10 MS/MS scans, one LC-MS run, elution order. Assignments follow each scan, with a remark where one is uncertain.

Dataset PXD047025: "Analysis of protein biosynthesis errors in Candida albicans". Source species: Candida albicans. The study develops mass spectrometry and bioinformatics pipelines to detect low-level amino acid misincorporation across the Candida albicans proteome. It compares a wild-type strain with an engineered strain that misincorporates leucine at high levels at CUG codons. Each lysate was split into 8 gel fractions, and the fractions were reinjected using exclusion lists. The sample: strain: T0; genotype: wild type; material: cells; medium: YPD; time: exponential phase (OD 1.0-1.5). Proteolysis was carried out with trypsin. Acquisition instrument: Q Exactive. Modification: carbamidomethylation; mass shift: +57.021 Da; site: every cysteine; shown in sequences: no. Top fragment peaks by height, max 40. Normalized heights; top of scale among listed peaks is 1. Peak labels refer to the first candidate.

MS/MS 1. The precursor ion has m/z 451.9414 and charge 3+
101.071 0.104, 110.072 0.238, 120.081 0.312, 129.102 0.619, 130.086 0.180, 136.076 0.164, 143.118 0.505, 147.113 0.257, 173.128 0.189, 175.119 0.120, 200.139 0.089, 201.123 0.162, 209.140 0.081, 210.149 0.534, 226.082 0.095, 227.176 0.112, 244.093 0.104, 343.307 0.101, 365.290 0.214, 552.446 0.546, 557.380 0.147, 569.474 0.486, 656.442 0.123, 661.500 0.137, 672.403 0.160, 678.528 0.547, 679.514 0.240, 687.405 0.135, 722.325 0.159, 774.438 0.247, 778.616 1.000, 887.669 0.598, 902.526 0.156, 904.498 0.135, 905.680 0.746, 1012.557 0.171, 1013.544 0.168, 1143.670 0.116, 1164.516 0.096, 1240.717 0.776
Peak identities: 147.113 -> y1 +K, 774.438 -> y7, 902.526 -> y8 +K, 1143.670 -> y10 +LQ, 1240.717 -> y11 +P, 129.102 -> y1-H2O, 130.086 -> y1-NH3, 1013.544 -> y9-NH3, 101.071 -> Q immonium
Sequence: IPLQKGETLNIK
Confidence: good
Monoisotopic mass: 1352.8028 Da | Measured neutral mass: 1352.802 Da

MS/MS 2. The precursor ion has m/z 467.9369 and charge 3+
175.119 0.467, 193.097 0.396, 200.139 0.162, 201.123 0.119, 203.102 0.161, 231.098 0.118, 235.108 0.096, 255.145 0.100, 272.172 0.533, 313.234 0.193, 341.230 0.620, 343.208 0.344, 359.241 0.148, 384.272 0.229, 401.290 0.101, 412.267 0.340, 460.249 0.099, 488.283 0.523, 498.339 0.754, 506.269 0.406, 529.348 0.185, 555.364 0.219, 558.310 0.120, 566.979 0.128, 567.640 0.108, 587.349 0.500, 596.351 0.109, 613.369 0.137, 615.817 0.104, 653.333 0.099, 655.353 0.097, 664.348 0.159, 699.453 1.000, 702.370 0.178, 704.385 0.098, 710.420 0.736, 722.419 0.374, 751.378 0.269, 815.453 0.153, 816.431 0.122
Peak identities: 175.119 -> y1 +R, 359.241 -> y3 +LA, 488.283 -> y4 +E, 587.349 -> y5 +V, 702.370 -> b6, 815.453 -> b7 +I, 341.230 -> y3-H2O
Sequence: LKTETEIVELAR
Confidence: good
Monoisotopic mass: 1400.7875 Da | Measured neutral mass: 1400.789 Da

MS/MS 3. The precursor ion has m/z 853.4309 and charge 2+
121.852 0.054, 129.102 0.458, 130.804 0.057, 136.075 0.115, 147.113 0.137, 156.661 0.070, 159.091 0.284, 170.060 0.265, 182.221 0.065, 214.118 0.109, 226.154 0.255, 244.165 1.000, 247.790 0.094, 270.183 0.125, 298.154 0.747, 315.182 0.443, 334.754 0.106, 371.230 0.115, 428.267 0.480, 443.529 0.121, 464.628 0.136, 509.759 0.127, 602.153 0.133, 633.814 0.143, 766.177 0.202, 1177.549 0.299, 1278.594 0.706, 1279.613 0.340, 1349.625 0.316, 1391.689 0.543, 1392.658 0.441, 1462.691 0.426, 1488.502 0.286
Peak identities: 147.113 -> y1 +K, 244.165 -> y2 +P, 1177.549 -> y11, 1278.594 -> y12 +T, 1391.689 -> y13 +L, 315.182 -> b2 +WK, 428.267 -> b3 +L, 1349.625 -> b12, 1462.691 -> b13 +I, 129.102 -> y1-H2O, 226.154 -> y2-H2O, 298.154 -> b2-NH3, 136.075 -> Y immonium, 159.091 -> W immonium
Sequence: WKLTGGEDNQYGIPK
Confidence: good
Monoisotopic mass: 1704.8471 Da | Measured neutral mass: 1704.847 Da

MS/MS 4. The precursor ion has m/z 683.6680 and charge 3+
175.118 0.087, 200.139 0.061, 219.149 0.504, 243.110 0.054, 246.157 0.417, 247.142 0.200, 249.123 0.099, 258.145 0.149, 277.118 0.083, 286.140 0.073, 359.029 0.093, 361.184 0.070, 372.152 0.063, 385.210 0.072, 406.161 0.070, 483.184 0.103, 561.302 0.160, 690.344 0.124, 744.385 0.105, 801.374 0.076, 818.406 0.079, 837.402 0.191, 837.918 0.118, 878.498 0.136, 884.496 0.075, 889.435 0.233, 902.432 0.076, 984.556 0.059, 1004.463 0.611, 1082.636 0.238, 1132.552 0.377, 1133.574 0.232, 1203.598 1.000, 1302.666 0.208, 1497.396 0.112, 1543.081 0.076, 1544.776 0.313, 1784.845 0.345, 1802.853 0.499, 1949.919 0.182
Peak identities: 175.118 -> y1 +R, 246.157 -> y2 +A, 361.184 -> y3 +D, 561.302 -> y5 +SL, 690.344 -> y6 +E, 818.406 -> y7 +Q, 889.435 -> y8 +A, 1004.463 -> y9 +D, 1132.552 -> y10 +K, 1203.598 -> y11 +A, 1302.666 -> y12 +V, 744.385 -> y14(2+) +NA, 1544.776 -> y15 +G, 837.402 -> y16(2+) +E, 1802.853 -> y17 +E, 1949.919 -> y18 +F, 247.142 -> b2 +VF, 902.432 -> b17(2+), 801.374 -> y7-NH3, 1784.845 -> y17-H2O, 219.149 -> a2, 200.139 -> int AK, 243.110 -> int GNA, 249.123 -> int FE-CO, 277.118 -> int FE, 372.152 -> int EGNA, 406.161 -> int FEE
Sequence: VFEEGNAVAKDAQESLDAR
Confidence: firm
Monoisotopic mass: 2047.9811 Da | Measured neutral mass: 2047.982 Da

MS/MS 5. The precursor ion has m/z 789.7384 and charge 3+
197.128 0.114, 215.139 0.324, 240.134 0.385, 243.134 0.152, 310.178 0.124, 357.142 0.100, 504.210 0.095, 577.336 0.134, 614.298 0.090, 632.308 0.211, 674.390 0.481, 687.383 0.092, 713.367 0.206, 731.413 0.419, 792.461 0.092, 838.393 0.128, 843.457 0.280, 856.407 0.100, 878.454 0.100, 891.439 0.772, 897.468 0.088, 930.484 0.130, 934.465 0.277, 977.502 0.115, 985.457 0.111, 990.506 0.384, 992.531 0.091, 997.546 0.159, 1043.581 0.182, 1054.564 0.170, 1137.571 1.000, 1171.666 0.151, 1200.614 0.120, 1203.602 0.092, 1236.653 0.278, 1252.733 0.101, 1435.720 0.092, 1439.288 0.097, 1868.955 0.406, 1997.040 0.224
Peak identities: 310.178 -> y2 +YK, 577.336 -> y5 +PGL, 674.390 -> y6 +P, 731.413 -> y7 +G, 891.439 -> y8 +C, 990.506 -> y9 +V, 1137.571 -> y10 +F, 1236.653 -> y11 +V, 934.465 -> y17(2+), 243.134 -> b2 +EL, 856.407 -> b8, 838.393 -> b8-H2O, 985.457 -> b9-H2O, 215.139 -> a2, 357.142 -> int PGSD, 504.210 -> int PGSDF, 632.308 -> int PGSDFK
Sequence: ELEKPGSDFKVFVCGPPGLYK
Confidence: firm
Monoisotopic mass: 2366.1981 Da | Measured neutral mass: 2366.193 Da

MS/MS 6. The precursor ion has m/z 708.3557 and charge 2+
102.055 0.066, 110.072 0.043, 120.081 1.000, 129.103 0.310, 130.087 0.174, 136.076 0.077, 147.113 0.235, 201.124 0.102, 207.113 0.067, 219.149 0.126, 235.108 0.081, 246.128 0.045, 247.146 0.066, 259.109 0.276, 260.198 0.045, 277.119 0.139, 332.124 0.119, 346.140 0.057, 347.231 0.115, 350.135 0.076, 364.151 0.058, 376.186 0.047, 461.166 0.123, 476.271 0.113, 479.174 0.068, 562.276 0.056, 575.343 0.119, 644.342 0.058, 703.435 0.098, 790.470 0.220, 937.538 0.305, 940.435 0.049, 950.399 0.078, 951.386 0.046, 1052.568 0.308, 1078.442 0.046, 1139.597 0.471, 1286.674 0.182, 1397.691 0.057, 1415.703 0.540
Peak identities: 147.113 -> y1 +K, 260.198 -> y2 +I, 347.231 -> y3 +S, 476.271 -> y4 +E, 575.343 -> y5 +V, 703.435 -> y6 +K, 790.470 -> y7 +S, 937.538 -> y8 +F, 1052.568 -> y9 +D, 1139.597 -> y10 +S, 1286.674 -> y11 +F, 277.119 -> b2 +(+42.01)-SF, 364.151 -> b3 +S, 479.174 -> b4 +D, 940.435 -> b8, 129.103 -> y1-H2O, 130.087 -> y1-NH3, 259.109 -> b2-H2O, 346.140 -> b3-H2O, 461.166 -> b4-H2O, 102.055 -> a1, 1415.703 -> p, 201.124 -> int SI, 207.113 -> int FS-CO, 235.108 -> int FS, 332.124 -> int FSD-H2O, 350.135 -> int FSD, 120.081 -> F immonium
Sequence: (+42.01)-SFSDFSKVESIK
Confidence: firm
Monoisotopic mass: 1414.6980 Da | Measured neutral mass: 1414.697 Da

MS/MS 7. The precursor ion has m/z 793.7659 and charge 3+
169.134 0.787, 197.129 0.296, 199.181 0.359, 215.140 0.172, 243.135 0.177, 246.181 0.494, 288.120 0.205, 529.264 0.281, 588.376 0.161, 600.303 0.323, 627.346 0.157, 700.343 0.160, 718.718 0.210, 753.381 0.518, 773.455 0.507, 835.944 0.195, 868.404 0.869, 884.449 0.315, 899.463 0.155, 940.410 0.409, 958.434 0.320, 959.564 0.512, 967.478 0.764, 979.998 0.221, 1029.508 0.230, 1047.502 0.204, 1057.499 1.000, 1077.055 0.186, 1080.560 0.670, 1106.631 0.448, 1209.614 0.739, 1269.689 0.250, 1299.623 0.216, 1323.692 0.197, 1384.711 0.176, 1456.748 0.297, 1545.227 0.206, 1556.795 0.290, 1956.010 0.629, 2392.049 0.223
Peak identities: 246.181 -> y2 +VK, 588.376 -> y5 +KVD, 773.455 -> y7 +GQ, 959.564 -> y9 +SV, 1106.631 -> y10 +F, 1269.689 -> y11 +Y, 1384.711 -> y12 +D, 1556.795 -> y14 +TA, 1077.055 -> y20(2+), 199.181 -> a2, 288.120 -> int GTE
Sequence: LIPVGTELTADYFSVGQKVDVK
Confidence: good
Monoisotopic mass: 2378.2733 Da | Measured neutral mass: 2378.276 Da

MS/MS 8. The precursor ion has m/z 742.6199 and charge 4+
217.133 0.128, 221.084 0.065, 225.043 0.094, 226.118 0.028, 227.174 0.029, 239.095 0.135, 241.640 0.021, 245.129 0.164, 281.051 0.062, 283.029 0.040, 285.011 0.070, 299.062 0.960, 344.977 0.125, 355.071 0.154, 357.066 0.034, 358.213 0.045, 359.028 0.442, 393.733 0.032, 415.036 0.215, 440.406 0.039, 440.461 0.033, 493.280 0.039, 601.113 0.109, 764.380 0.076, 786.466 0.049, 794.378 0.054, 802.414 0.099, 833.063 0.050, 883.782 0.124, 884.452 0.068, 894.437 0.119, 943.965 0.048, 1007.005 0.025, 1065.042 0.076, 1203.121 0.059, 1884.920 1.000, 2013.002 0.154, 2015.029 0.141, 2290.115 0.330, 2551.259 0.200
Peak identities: 786.466 -> y6, 393.733 -> y6(2+), 794.378 -> y12(2+), 894.437 -> y14(2+) +SI, 1884.920 -> y15 +P, 2013.002 -> y16 +K, 1007.005 -> y16(2+), 764.380 -> y18(3+) +YD, 2551.259 -> y20 +FI, 884.452 -> y7-NH3, 358.213 -> int PFI
Sequence: GVYPFIYDKPSIENWQEDVENRLR
Confidence: good
Monoisotopic mass: 2966.4563 Da | Measured neutral mass: 2966.450 Da

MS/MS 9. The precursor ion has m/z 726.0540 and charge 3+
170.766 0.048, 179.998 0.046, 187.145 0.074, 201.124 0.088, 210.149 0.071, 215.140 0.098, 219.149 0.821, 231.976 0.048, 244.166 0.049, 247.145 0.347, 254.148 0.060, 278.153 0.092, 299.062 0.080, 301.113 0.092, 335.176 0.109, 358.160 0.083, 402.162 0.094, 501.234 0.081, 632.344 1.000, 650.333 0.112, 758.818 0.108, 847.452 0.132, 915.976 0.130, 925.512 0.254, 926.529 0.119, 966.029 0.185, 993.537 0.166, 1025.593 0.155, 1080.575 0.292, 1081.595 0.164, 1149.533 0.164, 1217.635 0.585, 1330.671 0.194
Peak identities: 278.153 -> y2 +MK, 335.176 -> y3 +G, 993.537 -> y9, 1080.575 -> y10 +S, 1217.635 -> y11 +H, 915.976 -> y17(2+), 247.145 -> b2 +FV, 632.344 -> b6, 1330.671 -> b12, 219.149 -> a2, 187.145 -> int TI-CO, 201.124 -> int VT, 215.140 -> int TI, 301.113 -> int AND, 402.162 -> int TAND
Sequence: FVVTANDVIHSFTIPSLGMK
Confidence: good
Monoisotopic mass: 2175.1398 Da | Measured neutral mass: 2175.140 Da

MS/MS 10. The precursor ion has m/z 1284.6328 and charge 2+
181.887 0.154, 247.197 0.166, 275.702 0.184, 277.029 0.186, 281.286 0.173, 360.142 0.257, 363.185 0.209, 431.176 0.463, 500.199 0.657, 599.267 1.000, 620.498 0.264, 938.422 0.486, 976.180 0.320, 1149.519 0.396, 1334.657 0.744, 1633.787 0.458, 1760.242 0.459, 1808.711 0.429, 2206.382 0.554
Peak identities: 363.185 -> y3 +SEK, 1149.519 -> y10, 360.142 -> b3 +(+42.01)-STE, 431.176 -> b4 +A, 938.422 -> b9, 500.199 -> b5-H2O, 599.267 -> b6-H2O
Sequence: (+42.01)-STEASVSYAALILADAEQEITSEK
Confidence: tentative
Measured neutral mass: 2567.251 Da